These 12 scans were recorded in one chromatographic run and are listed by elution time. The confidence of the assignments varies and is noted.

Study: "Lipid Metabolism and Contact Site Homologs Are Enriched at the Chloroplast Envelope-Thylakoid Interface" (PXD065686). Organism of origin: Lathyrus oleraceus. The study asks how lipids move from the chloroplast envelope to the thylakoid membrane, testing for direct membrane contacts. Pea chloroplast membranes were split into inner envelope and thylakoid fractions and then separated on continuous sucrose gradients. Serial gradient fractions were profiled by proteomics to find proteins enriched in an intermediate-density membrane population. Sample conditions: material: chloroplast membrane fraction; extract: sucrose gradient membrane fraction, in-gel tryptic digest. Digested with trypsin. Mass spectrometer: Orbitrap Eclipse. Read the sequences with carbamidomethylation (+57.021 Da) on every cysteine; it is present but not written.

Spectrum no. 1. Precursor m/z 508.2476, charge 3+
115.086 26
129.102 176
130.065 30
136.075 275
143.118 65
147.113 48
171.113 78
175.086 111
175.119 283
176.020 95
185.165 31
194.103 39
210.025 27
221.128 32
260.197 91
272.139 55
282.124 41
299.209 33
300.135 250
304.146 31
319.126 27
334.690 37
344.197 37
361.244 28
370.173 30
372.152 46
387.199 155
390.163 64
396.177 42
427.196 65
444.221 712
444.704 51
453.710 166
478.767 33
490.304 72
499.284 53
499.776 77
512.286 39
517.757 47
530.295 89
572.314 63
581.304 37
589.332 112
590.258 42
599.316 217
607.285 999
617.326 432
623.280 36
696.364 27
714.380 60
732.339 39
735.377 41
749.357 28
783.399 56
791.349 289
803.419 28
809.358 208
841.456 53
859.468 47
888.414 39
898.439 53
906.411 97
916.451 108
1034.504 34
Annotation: no assignments
Peptide matches: unassigned

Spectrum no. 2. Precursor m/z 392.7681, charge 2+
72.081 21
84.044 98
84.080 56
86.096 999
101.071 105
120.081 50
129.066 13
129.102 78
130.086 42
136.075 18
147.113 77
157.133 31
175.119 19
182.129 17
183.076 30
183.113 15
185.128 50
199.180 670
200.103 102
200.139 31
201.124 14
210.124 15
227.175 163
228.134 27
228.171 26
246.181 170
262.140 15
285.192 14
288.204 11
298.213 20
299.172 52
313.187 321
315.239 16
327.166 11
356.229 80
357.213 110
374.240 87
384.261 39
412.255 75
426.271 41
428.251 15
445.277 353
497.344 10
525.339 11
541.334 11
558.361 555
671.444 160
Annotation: y1 +K at 147.113; y2 +V at 246.181; y3 +Q at 374.240; y4 +A at 445.277; y5 +I at 558.361; y6 +L at 671.444; b2 +LL at 227.175; y1-H2O at 129.102; y1-NH3 at 130.086; y2-H2O at 228.171; y3-H2O at 356.229; y3-NH3 at 357.213; y4-NH3 at 428.251; y5-NH3 at 541.334; a2 at 199.180; int(IA-CO) at 157.133; int(IA) at 185.128; int(AQ) at 200.103; int(QV-CO) at 200.139; int(QV) at 228.134; int(LIA) at 298.213; int(AQV) at 299.172; int(IAQ) at 313.187; int(IAQV) at 412.255; int(LIAQ) at 426.271; imm(V) at 72.081; imm(Q-NH3) at 84.044; imm(K-NH3) at 84.080; imm(L/I) at 86.096; imm(Q) at 101.071
Peptide matches:
  LLIAQVK [0.98]

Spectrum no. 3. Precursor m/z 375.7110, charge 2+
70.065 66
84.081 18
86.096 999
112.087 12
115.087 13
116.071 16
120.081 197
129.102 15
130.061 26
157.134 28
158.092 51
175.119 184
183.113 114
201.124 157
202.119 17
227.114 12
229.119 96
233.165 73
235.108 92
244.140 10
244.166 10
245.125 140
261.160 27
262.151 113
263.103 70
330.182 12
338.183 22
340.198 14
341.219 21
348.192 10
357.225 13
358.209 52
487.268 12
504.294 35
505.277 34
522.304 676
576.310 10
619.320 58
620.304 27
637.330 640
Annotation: no assignments
Peptide matches: no confident match

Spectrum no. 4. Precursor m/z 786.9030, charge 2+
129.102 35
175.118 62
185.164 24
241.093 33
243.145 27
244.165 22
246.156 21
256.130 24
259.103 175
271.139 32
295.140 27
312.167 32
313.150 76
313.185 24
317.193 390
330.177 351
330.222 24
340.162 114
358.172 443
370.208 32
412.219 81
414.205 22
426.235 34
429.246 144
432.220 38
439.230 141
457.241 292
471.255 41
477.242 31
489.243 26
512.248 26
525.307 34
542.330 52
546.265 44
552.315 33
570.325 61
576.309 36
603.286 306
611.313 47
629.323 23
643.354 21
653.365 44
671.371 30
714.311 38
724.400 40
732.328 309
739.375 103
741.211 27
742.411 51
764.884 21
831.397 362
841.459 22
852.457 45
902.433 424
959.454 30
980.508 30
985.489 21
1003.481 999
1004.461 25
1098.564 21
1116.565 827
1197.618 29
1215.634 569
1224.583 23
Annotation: no assignments
Peptide matches: not identified

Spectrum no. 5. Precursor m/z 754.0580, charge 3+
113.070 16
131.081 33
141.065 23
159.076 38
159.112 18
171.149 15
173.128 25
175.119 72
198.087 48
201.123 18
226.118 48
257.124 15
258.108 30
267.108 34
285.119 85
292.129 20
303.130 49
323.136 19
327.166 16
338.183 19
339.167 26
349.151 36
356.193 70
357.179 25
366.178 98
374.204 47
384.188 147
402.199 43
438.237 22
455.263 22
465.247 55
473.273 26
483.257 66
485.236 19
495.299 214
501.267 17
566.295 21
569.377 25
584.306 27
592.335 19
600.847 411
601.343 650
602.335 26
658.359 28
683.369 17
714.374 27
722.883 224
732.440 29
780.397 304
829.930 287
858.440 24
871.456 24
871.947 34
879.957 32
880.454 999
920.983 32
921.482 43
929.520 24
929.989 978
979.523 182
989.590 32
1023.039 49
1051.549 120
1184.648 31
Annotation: no assignments
Peptide matches: no reliable match
Some peaks fit a peptide that may have been co-isolated: GTGSVVTVDQDPNTRYPVVVR (3+, m/z 753.73): b2 at 159.076; y1 at 175.119; b4 at 303.130; b5 at 402.199; b6 at 501.267; y5 at 569.377; y6 at 732.440; y8 at 989.590

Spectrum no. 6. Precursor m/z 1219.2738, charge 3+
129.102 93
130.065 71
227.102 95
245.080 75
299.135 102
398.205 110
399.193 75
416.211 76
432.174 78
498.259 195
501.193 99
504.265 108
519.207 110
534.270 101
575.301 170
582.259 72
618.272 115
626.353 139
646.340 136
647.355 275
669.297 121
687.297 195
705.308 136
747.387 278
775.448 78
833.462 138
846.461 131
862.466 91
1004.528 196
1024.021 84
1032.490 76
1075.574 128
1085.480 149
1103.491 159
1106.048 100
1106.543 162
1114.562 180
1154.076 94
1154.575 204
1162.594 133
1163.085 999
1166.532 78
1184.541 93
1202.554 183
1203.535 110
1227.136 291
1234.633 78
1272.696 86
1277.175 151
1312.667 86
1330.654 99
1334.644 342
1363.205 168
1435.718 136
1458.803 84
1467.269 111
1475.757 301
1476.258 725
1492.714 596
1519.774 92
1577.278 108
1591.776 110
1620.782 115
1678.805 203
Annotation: no assignments
Peptide matches: unassigned

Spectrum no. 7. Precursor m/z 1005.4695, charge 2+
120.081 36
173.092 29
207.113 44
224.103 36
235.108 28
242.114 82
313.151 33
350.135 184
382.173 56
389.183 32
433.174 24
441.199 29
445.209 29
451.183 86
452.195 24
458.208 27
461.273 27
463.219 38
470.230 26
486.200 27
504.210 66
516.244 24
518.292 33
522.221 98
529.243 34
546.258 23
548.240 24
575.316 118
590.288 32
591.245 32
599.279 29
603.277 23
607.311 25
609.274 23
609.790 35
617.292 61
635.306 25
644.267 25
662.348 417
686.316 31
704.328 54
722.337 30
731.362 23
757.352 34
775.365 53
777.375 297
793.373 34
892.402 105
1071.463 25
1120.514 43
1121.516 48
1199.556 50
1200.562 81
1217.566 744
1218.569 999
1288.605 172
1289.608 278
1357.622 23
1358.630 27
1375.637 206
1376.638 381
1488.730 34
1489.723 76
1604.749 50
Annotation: no assignments
Peptide matches: no reliable match

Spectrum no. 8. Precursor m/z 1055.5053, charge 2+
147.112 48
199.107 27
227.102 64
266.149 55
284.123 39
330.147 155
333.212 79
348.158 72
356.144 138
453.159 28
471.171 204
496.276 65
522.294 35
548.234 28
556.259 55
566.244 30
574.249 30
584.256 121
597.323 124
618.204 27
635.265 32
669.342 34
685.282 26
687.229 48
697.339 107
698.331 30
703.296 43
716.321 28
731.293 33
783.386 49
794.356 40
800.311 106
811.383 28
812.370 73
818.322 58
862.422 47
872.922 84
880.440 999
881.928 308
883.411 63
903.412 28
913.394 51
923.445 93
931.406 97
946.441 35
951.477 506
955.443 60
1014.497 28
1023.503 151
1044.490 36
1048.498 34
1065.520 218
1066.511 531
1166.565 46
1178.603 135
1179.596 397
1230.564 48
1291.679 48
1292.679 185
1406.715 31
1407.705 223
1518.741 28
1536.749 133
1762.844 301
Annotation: no assignments
Peptide matches: unassigned
Some peaks fit a peptide that may have been co-isolated: ISM[+15.9949]PEEDLLNAPGETYSVK (2+, m/z 1055.01): y1 at 147.112; y3 at 333.212; b3 at 348.158; y4 at 496.276; y5 at 597.323; b6 at 703.296; y7 at 783.386; b7 at 818.322; y8 at 880.440; b8 at 931.406; y9 at 951.477; b9 at 1044.490; y10 at 1065.520; y11 at 1178.603; y13 at 1406.715

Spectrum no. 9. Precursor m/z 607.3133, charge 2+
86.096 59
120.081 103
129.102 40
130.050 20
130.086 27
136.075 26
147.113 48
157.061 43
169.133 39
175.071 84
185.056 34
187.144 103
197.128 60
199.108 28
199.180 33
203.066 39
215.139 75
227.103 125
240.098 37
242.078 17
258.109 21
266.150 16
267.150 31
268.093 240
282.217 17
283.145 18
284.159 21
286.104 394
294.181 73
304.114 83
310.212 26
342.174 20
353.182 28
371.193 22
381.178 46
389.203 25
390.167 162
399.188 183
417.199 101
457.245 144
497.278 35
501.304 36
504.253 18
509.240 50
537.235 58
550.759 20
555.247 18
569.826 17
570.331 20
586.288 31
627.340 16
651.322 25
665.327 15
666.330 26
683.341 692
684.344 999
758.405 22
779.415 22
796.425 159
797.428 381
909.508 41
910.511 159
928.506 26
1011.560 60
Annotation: no assignments
Peptide matches: not identified

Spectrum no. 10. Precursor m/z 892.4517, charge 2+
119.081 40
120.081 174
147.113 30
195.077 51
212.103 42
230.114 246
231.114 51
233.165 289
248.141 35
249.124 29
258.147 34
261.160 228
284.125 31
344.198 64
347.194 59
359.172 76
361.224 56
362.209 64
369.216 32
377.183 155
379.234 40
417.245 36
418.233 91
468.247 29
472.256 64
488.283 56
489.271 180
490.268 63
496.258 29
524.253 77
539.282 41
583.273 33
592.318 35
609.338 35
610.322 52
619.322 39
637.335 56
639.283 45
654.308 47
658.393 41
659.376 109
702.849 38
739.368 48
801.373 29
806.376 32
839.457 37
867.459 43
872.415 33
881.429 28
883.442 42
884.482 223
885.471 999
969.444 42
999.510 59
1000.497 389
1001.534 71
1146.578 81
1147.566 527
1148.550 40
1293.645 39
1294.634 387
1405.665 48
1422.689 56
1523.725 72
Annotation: no assignments
Peptide matches: unknown
Some peaks fit a peptide that may have been co-isolated: IFTQFFDPEGIAAAQK (2+, m/z 891.96): y1 at 147.113; b2 at 261.160; b3 at 362.209; y4 at 417.245; y5 at 488.283; b4 at 490.268; b5 at 637.335; y7 at 658.393; y9 at 884.482; y10 at 999.510; y11 at 1146.578; y12 at 1293.645

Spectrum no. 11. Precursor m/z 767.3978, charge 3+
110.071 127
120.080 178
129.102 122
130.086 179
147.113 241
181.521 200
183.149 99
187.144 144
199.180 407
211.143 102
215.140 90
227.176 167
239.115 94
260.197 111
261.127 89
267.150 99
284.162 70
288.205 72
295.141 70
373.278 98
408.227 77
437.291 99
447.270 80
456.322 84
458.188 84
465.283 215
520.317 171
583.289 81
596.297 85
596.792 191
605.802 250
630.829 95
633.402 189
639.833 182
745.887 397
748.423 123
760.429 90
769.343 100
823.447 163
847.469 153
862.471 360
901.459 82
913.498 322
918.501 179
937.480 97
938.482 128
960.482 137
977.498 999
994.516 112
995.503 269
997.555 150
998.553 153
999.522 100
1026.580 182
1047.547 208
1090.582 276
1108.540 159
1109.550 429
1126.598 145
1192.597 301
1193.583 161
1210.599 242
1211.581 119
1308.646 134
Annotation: no assignments
Peptide matches: no peptide assigned
Some peaks fit a peptide that may have been co-isolated: IITHPNFNGNTLDNDIM[+15.9949]LIK (3+, m/z 767.06): y1 at 147.113; b2 at 227.176; y2 at 260.197; y3 at 373.278; b4 at 465.283; y4 at 520.317; y5 at 633.402; y6 at 748.423; b7 at 823.447; y7 at 862.471; y8 at 977.498; b9 at 994.516; y9 at 1090.582

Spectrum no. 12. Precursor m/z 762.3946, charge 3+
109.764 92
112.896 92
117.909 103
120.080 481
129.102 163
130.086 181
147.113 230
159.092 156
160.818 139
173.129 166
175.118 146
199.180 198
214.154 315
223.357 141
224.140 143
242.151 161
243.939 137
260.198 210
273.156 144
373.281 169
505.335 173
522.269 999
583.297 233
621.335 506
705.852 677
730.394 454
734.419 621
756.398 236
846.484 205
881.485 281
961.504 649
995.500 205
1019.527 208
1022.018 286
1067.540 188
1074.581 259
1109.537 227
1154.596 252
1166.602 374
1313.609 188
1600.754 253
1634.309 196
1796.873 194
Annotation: no assignments
Peptide matches: unknown